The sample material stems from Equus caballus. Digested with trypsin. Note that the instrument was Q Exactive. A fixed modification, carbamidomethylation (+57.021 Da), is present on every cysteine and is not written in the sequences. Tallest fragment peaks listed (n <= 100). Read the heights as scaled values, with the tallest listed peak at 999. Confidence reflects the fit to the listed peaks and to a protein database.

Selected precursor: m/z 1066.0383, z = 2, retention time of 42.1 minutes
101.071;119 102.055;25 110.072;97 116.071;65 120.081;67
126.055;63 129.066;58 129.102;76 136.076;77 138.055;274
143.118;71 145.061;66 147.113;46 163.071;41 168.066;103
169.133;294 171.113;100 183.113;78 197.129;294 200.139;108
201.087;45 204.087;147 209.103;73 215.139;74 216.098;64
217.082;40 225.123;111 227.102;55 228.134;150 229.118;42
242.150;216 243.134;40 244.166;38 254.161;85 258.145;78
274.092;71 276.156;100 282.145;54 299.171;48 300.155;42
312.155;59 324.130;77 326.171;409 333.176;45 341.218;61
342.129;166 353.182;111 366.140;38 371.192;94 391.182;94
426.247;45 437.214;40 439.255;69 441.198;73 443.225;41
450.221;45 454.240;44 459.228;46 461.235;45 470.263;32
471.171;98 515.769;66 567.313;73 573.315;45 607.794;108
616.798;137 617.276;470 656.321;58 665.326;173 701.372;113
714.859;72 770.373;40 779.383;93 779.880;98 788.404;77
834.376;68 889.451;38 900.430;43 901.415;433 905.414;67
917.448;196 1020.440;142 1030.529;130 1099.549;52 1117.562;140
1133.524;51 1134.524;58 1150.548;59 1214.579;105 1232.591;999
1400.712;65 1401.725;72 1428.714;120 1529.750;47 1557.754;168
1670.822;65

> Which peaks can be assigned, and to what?
163.071 is y2, 333.176 is y4, 461.235 is y5, 254.161 is b2, 426.247 is b4, 573.315 is b5, 701.372 is b6, 788.404 is b7, 917.448 is b8, 1030.529 is b9, 1117.562 is b10, 1232.591 is b11, 616.798 is b11 2+, 665.326 is b12 2+, 1428.714 is b13, 714.859 is b13 2+, 1557.754 is b14, 779.383 is b14 2+, 145.061 is y2-H2O, 216.098 is y3-H2O, 443.225 is y5-H2O, 1099.549 is b10-H2O, 1214.579 is b11-H2O, 607.794 is b11-H2O 2+, 656.321 is b12-H2O 2+, 770.373 is b14-H2O 2+, 889.451 is a8, 1400.712 is a13, 1529.750 is a14, 228.134 is int(VAG), 299.171 is int(QVA), 312.155 is int(DPV), 326.171 is int(PVE), 341.218 is int(LQV), 353.182 is int(ELQ-H2O), 371.192 is int(ELQ), 439.255 is int(PVEL), 441.198 is int(DPVE), 470.263 is int(VELQ), 567.313 is int(PVELQ), 101.071 is immonium Q, 102.055 is immonium E, 120.081 is immonium F, 779.880 is b14 2+ isotope, 1401.725 is a13 isotope

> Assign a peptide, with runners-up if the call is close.
RPTAFQSELSDPVELQVAGS
Assignment confidence: 99%

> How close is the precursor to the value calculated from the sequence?
The error is +1.3 ppm relative to the theoretical m/z of 1066.0369.

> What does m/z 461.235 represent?
m/z 461.235 = y5; the last 5 residues (QVAGS), charge 1+.